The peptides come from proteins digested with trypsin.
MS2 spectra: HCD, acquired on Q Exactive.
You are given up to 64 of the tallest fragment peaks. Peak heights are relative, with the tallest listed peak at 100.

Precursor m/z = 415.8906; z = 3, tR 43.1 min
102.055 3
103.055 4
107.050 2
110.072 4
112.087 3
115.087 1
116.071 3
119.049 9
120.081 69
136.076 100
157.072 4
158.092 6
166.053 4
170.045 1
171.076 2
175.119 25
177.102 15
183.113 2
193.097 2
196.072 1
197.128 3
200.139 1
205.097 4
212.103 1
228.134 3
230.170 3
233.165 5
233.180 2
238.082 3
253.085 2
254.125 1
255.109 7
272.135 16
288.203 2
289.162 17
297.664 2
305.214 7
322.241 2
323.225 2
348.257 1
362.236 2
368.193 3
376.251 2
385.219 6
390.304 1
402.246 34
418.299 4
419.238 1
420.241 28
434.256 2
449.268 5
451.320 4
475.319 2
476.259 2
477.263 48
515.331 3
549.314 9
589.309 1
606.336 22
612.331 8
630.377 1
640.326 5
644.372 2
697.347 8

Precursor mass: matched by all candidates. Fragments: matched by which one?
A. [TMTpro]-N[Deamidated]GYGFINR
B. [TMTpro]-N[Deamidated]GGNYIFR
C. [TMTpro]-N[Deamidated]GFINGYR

Candidate A, [TMTpro]-N[Deamidated]GYGFINR.

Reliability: 0.99
Assigned peaks:
mz,ion
112.087,immonium R-NH3
120.081,immonium F
136.076,immonium Y
158.092,y1-NH3
175.119,y1
177.102,int(GF-CO)
200.139,int(IN-CO)
205.097,int(GF)
228.134,int(IN)
272.135,y2-NH3
289.162,y2
305.214,intact tag
385.219,y3-NH3
402.246,y3
420.241,b1
449.268,a2
477.263,b2
549.314,y4
589.309,y5-NH3
606.336,y5
612.331,a3
640.326,b3
697.347,b4